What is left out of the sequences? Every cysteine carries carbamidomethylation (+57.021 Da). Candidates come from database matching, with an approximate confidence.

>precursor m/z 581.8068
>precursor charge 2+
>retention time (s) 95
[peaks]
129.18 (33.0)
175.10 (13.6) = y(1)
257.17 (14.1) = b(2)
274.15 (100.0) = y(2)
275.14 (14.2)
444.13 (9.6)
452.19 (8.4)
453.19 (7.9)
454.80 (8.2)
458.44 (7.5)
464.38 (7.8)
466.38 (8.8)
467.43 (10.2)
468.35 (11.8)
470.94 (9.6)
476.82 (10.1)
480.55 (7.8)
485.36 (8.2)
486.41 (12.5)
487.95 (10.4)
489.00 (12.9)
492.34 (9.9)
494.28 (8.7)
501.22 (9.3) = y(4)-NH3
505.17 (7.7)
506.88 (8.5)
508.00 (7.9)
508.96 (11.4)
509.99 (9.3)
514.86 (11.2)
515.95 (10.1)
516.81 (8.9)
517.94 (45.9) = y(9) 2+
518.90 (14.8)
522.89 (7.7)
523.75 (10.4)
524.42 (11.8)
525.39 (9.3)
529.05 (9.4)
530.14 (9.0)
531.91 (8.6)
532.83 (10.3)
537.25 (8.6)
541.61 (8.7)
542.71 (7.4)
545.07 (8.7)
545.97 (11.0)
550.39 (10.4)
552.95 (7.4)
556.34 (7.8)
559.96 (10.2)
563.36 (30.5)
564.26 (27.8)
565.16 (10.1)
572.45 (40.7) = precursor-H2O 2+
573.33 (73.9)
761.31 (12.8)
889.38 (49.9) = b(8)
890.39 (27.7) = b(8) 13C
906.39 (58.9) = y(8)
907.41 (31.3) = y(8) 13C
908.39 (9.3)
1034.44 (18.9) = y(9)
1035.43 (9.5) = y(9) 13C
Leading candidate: KKGTETEDVR (near certain, 99%)
Calculated mass: 1161.5990 Da
Error: +0.1 ppm
Share of listed intensity explained: 40%
Protein's organism: Homo sapiens
Precursor neutral mass: 1161.599 Da

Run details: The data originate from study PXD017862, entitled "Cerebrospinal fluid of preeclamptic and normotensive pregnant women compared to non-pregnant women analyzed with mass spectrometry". The sample is from Homo sapiens. Recorded for this sample: material: cerebrospinal fluid. Enzyme used for proteolysis: trypsin. Instrument = Orbitrap Fusion Lumos; fragmentation = HCD. Fragment masses are of low resolution, good to about 0.5 m/z.